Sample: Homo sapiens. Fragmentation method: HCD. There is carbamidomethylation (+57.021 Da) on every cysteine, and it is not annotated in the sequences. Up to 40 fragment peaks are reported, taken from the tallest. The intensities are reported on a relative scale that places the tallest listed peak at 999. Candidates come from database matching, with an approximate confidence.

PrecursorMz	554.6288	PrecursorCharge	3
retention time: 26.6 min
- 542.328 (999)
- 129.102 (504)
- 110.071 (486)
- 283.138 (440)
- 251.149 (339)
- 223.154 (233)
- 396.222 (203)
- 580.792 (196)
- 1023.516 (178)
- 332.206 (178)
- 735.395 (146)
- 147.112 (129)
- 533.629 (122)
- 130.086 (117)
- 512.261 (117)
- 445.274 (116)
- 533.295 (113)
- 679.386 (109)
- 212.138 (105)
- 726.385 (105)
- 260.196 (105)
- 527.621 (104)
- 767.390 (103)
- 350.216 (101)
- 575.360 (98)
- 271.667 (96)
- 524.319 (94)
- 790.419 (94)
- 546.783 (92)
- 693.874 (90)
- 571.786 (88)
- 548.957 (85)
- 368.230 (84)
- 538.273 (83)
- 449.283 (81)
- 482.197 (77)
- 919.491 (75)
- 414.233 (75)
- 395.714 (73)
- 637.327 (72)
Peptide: KM[+15.9949]LLHSEQHPGQLK (confident, 99%)
Mods: oxidation on M2; Calculated mass: 1660.8719 Da; Mass error: -4.4 ppm; Explained intensity: 85%; Protein: Pyrroline-5-carboxylate reductase 1, mitochondrial (PYCR1, P32322); Position in protein: 215-228; Organism: Homo sapiens; Neutral mass: 1660.865 Da
Annotated peaks: y5 = 542.328, y1-H2O = 129.102, imm(H) = 110.071, internal PGQ = 283.138, internal LH = 251.149, internal LH-CO = 223.154, internal PGQL = 396.222, y10++ = 580.792, y9 = 1023.516, y13-CH4SO++ = 735.395, y1 = 147.112, prec-CH4SO+++ iso1 = 533.629, y1-NH3 = 130.086, y9++ = 512.261, y4 = 445.274, prec-CH4SO+++ = 533.295, y6 = 679.386, b2-CH4SO = 212.138, y2 = 260.196, y13++ = 767.390, b5-CH4SO = 575.360, y5++ = 271.667, y7-NH3 = 790.419, y12++ = 693.874, y10-H2O++ = 571.786, prec-NH3+++ = 548.957, internal HSEQ = 482.197, b8-CH4SO = 919.491, y7-NH3++ = 395.714, y11++ = 637.327